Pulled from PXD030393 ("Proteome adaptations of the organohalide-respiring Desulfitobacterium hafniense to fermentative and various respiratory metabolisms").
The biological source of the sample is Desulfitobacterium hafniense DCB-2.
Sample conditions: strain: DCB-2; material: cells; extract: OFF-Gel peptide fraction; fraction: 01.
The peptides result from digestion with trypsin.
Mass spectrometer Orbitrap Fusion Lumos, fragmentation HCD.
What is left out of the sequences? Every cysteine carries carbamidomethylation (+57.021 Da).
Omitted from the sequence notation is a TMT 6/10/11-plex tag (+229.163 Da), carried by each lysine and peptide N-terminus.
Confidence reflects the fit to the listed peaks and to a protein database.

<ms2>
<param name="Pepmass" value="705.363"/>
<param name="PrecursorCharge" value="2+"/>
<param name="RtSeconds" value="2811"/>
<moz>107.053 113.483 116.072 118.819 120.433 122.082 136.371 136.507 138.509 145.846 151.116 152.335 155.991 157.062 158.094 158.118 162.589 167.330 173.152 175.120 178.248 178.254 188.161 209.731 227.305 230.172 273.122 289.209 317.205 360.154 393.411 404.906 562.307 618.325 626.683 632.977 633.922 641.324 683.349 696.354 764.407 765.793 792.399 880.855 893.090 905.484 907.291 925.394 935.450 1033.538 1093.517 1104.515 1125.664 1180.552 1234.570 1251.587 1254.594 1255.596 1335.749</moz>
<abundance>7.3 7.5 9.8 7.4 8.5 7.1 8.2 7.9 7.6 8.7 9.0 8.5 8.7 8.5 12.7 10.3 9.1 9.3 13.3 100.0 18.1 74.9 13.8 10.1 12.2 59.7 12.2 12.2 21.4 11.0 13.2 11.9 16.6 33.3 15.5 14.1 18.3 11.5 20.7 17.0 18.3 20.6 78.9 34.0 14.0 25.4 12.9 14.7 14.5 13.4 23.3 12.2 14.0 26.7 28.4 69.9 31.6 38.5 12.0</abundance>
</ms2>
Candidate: SGTSTEIQSDR
Certainty: high, 99%
Also possible: nothing close
Molecular formula: C53[13C]4H97N16[15N]O24; Theoretical neutral mass: 1408.6997 Da; Matched intensity: 39%; Observed mass: 1408.711 Da; Peptide ends: one end was not made by the enzyme; Residues whose order the peaks leave open: G2-T3, T5-E6, S9-D10
Interpreted peaks: 175.120 y1, 618.325 y5, 935.450 y8, 1093.517 y10, 317.205 b1, 562.307 b4, 792.399 b6, 905.484 b7, 1033.538 b8, 158.094 y1-NH3, 273.122 y2-NH3, 360.154 y3-NH3, 289.209 a1, 764.407 a6, 696.354 p-H2O++, 230.172 tag ion